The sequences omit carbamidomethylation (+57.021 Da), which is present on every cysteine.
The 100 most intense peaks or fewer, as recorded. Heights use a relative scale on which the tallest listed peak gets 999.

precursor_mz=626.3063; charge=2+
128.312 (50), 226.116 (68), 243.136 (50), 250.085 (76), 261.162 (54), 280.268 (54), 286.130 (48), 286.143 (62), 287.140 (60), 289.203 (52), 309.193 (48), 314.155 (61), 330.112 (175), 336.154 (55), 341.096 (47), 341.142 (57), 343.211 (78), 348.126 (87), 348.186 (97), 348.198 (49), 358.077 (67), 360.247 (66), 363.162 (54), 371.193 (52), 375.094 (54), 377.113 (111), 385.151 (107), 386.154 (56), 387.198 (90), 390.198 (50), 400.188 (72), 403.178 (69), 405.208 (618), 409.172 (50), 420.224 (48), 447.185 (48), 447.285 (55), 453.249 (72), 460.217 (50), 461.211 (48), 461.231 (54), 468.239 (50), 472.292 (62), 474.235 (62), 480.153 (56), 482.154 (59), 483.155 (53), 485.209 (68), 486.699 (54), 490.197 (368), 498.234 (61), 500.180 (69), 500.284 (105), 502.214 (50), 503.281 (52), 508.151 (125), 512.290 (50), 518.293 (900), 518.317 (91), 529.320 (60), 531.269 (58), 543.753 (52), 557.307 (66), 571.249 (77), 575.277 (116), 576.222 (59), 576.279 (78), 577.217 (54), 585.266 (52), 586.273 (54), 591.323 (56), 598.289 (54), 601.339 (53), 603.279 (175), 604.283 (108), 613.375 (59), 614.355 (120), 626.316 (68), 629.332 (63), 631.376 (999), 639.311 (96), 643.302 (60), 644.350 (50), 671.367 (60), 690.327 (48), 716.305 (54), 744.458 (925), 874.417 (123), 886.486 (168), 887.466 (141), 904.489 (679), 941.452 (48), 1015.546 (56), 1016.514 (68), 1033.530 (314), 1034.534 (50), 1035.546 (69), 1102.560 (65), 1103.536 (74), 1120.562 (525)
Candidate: MSECLLLGSNK
Est. probability: 0.99
Modifications: only the fixed ones
Precursor mass error: -1.5 ppm
Assigned peaks: 631.376 (y6), 744.458 (y7), 518.293 (y5), 904.489 (y8), 405.208 (y4), 1120.562 (y10), 490.197 (int SECL), 1033.530 (y9), 330.112 (b3-H2O), 886.486 (y8-H2O), 887.466 (y8-NH3), 508.151 (b4), 614.355 (y6-NH3), 377.113 (int SEC), 500.284 (y5-H2O), 348.186 (y3), 387.198 (y4-H2O), 1103.536 (y10-NH3), 1016.514 (y9-NH3), 1102.560 (y10-H2O), 480.153 (a4), 716.305 (b6-H2O), 1034.534 (y9+i)

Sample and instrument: Digestion protease: trypsin. Acquisition instrument: timsTOF Pro.